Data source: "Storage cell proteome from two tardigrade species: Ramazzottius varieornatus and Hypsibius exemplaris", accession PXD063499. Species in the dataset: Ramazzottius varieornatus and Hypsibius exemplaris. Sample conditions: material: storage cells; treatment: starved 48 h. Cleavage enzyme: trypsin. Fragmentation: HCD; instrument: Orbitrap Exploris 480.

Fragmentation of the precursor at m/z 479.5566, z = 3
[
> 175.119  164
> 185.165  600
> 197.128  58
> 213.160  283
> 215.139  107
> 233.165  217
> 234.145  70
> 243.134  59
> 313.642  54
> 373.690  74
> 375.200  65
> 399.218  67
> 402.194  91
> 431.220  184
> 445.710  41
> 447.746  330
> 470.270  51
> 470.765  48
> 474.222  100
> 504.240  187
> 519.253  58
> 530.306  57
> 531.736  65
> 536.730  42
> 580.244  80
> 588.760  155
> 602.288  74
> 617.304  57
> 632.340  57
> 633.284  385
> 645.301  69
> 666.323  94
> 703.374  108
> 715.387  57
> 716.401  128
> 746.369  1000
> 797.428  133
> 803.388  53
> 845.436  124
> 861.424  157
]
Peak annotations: 233.165 -> a2, 175.119 -> y1, 588.760 -> y10^2, 474.222 -> y8^2, 666.323 -> y5, 402.194 -> y6^2, 580.244 -> y10-NH3^2, 645.301 -> y11^2, 531.736 -> y9^2, 375.200 -> b3, 519.253 -> y4, 803.388 -> y6, 445.710 -> y7^2
Peptide call: FLNDGSHFQTDR
Posterior probability: 0.99
Other contenders: none found
Mods: none | Chemical formula: C62H89N19O21 | Error: -0.0 ppm | Cleavages seen: 9 of 11 | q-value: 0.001 | Protein match: Lysosomal Pro-X carboxypeptidase (RvY_15197-1, A0A1D1VU18) | Residues: 303-314 | Species: Ramazzottius varieornatus | Residues the ladder does not order: Q9-D11